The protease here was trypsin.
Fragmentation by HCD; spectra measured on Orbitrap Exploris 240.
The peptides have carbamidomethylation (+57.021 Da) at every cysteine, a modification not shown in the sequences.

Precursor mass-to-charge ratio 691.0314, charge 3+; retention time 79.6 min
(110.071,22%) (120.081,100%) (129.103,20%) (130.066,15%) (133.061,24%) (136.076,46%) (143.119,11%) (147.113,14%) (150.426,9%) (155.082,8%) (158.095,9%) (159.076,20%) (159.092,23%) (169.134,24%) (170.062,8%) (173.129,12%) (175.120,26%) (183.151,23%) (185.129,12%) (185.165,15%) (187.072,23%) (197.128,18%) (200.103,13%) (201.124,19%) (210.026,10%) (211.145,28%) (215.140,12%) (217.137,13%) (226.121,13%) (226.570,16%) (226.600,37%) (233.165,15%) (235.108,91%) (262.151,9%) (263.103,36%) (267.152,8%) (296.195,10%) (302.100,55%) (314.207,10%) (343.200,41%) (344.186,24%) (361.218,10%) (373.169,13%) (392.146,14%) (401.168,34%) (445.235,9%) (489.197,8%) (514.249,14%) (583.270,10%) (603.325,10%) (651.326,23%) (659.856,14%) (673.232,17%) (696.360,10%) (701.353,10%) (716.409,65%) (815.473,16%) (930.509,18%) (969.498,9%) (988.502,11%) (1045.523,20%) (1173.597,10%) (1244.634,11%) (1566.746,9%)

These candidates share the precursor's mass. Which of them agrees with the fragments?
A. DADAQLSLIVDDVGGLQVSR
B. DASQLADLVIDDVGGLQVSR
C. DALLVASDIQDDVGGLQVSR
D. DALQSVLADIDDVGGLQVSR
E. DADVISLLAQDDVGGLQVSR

DADVISLLAQDDVGGLQVSR, listed as E.

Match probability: 99%
Assigned peaks: [(716.409, "y_7"), (302.100, "b_3"), (401.168, "b_4"), (175.120, "y_1"), (187.072, "b_2"), (1045.523, "y_10"), (159.076, "a_2"), (930.509, "y_9"), (815.473, "y_8"), (514.249, "b_5"), (1244.634, "y_12"), (696.360, "b_7-H2O"), (583.270, "b_6-H2O"), (361.218, "y_3"), (314.207, "int. ISL"), (1173.597, "y_11"), (158.095, "y_1-NH3"), (262.151, "y_2")]